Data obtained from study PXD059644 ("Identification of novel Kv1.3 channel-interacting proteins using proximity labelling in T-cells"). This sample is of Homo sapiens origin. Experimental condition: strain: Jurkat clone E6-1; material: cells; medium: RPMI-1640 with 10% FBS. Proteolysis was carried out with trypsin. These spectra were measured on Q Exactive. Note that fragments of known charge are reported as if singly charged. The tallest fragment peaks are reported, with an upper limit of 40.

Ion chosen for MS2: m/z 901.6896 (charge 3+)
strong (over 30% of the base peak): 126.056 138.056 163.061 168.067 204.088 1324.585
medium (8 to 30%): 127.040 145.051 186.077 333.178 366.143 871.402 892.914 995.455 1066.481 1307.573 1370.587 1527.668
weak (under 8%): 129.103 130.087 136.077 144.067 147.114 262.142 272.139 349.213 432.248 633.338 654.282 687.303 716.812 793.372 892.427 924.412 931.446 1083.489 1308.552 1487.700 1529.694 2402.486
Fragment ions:
- 147.114: y1
- 349.213: y3
- 633.338: y5
- 793.372: y6
- 924.412: y7
- 995.455: y8
- 1066.481: y9
- 129.103: y1-H2O
- 130.087: y1-NH3
- 138.056: ox HexNAc fragment
- 144.067: ox HexNAc fragment
- 168.067: ox HexNAc-2H2O
- 186.077: ox HexNAc-H2O
- 204.088: ox HexNAc
- 366.143: ox HexHexNAc
- 1324.585: Y0
- 1527.668: Y1
Top candidate: N[+1378.4757]GSAAMC[+57.0215]HFTTK
Estimated probability: 90%
Competing matches: -
PTMs: an N-glycan of composition HexNAc2Hex6 on N1 and carbamidomethylation on C7 | Error: +0.5 ppm | Protein's organism: Homo sapiens | Precursor neutral mass: 2702.047 Da | Residues the ladder does not order: N1-S3, H8-F9